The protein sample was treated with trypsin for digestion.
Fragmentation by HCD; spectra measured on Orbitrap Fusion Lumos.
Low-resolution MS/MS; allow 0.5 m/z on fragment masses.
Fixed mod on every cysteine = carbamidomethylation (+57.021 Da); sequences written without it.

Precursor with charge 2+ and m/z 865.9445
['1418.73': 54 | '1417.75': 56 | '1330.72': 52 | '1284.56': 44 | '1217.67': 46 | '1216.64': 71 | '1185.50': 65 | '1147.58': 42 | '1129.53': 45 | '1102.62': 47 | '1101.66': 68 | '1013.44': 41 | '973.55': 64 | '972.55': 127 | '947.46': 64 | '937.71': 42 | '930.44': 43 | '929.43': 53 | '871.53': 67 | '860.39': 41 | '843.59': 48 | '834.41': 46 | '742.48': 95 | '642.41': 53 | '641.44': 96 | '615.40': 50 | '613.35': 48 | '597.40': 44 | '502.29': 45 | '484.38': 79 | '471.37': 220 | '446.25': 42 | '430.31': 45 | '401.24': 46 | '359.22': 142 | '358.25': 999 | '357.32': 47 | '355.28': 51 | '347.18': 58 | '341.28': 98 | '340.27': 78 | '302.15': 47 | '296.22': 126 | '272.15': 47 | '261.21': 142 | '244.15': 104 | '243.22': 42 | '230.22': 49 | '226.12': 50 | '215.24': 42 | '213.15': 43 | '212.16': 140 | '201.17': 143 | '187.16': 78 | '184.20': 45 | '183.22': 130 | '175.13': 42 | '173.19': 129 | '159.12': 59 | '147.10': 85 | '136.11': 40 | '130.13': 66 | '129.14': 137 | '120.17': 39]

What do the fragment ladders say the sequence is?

Charge 2+ and m/z 865.9445 put the neutral mass of the precursor at 1729.874 Da.

y ladder from the C-terminus, baseline water + proton = 19.018:
y1 147.10: +128.08 = K/Q
y2 261.21: +114.11 = N
y3 358.25: +97.04 = P
y4 471.37: +113.12 = L/I
y6 641.44: +170.07 = possibly A + V, or G + L/I
y7 742.48: +101.04 = T
y8 871.53: +129.05 = E
y9 972.55: +101.02 = T
y10 1101.66: +129.11 = E
y11 1216.64: +114.98 = D
y12 1330.72: +114.08 = N
y13 1417.75: +87.03 = S
Gap between the last y ion and the whole peptide (MH+): 313.13 = an open gap

From the N-terminus, the b series, with one proton (1.007) as its origin:
b2 201.17: +200.16 = possibly A + E, or L/I + S, or T + V
b4 401.24: +200.07 = possibly A + E, or L/I + S, or T + V
b 860.39: +459.15 = an open gap
b 1147.58: +287.19 = possibly M + R, or T + W

Given the precursor mass, the b ion at 201.17 and the y ion at 1417.75 break bonds that are 112.97 apart: L/I
Given the precursor mass, the b ion at 1147.58 and the y ion at 641.44 break bonds that are 57.13 apart: G
Given the precursor mass, the b ion at 1147.58 and the y ion at 471.37 break bonds that are 112.94 apart: L/I

Together the steps give (200.16 Da)LSNDETETGLLPN(K/Q), with each open stretch written as its mass. L is written for L/I.

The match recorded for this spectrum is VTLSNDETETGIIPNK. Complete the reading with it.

The gap of 200.16 is VT, calculated 200.116.
The peptide's calculated mass is 1729.873 Da.

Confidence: 99%
Ion assignments: 129.14: y1-18; 147.10: y1; 173.19: a2; 183.22: b2-18; 201.17: b2; 243.22: y2-18; 244.15: y2-17; 261.21: y2; 296.22: b3-18; 340.27: y3-18; 341.28: y3-17; 358.25: y3; 359.22: y3 13C; 401.24: b4; 471.37: y4; 613.35: b6-17; 641.44: y6; 642.41: y6 13C; 742.48: y7; 860.39: b8; 871.53: y8; 972.55: y9; 973.55: y9 13C; 1101.66: y10; 1102.62: y10 13C; 1129.53: b11-18; 1147.58: b11; 1216.64: y11; 1217.67: y11 13C; 1330.72: y12; 1417.75: y13; 1418.73: y13 13C